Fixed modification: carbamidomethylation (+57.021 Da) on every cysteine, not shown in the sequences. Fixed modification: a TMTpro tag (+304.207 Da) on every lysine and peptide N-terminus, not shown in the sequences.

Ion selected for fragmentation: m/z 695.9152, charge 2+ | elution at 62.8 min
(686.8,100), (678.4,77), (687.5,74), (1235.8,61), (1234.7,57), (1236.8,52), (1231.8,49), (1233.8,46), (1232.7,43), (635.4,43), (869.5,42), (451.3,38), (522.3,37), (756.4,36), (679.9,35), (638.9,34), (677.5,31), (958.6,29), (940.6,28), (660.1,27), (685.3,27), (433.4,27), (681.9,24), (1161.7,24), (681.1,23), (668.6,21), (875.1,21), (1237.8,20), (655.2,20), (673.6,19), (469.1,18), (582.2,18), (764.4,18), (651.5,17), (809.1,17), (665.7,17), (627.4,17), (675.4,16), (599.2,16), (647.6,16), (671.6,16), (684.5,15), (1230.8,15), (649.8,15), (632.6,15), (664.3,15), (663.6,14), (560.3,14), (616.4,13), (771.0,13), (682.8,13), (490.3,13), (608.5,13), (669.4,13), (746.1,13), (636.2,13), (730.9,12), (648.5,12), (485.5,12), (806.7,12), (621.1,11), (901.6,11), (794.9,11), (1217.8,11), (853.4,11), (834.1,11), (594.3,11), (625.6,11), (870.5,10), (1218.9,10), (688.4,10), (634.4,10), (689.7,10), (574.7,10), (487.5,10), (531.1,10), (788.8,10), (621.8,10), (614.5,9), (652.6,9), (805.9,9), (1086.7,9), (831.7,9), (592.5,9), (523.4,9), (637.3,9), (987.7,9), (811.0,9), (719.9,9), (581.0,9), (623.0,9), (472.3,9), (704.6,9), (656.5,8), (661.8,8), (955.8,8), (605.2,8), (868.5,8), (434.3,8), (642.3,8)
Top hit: QGHELAK (98%)
Chemical formula: C49[13C]14H105N13[15N]4O17; Share of listed intensity explained: 24%; Backbone bonds with an ion: 6 of 6; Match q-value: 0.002; Measured neutral mass: 1389.816 Da
Matched peaks:
mz,ion
433.4,b1 or y1-H2O
451.3,y1
472.3,b2-H2O
490.3,b2
522.3,y2
523.4,y2 M+1
627.4,b3
635.4,y3
636.2,y3 M+1
686.8,precursor-H2O^2
756.4,b4
764.4,y4
869.5,b5
870.5,b5 M+1
901.6,y5
940.6,b6
958.6,y6

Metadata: Sample origin: Homo sapiens. Biotin labeling (500 µM, 1 h), streptavidin pulldown, on-bead trypsin digestion, TMT10plex labeling, high-pH reversed-phase fractionation into 8 fractions; nano-LC C18 on Orbitrap Fusion with multinotch SPS-MS3; Proteome Discoverer 2.4. Experimental condition: strain: HEK293A; material: cells; extract: streptavidin pulldown of biotinylated proteins; multiplexed conditions: Galphaq(Q209L)-TurboID, Galphaq(wild type)-TurboID, TurboID-CaaX control. Cleaved with trypsin. Run on Orbitrap Fusion, fragmented with CID. Expect fragment mass errors of up to 0.5 m/z.